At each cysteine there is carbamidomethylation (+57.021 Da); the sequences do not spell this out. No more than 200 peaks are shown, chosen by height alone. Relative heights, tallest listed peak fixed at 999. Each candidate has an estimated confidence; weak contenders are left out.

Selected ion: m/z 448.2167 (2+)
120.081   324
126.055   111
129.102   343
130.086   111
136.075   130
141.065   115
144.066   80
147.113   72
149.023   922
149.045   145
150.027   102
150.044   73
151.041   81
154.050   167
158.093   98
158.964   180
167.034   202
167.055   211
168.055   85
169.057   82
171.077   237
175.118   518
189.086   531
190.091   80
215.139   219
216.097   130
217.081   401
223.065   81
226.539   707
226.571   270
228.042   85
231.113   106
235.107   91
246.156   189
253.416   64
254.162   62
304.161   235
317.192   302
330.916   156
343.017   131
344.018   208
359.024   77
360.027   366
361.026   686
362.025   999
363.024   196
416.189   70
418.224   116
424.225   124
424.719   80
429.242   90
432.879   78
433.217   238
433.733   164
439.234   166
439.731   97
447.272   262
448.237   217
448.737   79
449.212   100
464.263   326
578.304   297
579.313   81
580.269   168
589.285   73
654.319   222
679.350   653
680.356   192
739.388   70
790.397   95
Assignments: 120.081: immonium F, 158.093: y1-NH3, 175.118: y1, 189.086: a2, 190.091: a2 isotope, 217.081: b2, 246.156: y2, 317.192: y3, 464.263: y4, 578.304: y5, 579.313: y5 isotope, 679.350: y6, 680.356: y6 isotope
Candidate sequences:
- SETNFAAR | 99%
Chemical formula: C37H58N12O14
Share of listed intensity explained: 27%
Backbone bonds with an ion: 6 of 7
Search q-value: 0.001
Neutral mass: 894.419 Da

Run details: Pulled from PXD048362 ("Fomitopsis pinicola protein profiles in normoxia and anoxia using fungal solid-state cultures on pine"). Biological source: Fomitopsis pinicola. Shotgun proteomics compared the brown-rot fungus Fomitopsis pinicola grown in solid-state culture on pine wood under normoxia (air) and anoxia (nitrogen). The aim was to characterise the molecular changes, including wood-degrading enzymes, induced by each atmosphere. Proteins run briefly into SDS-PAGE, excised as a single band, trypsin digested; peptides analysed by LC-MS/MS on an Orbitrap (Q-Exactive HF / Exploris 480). The proteins had been digested by trypsin. Note that the instrument was Orbitrap Exploris 480.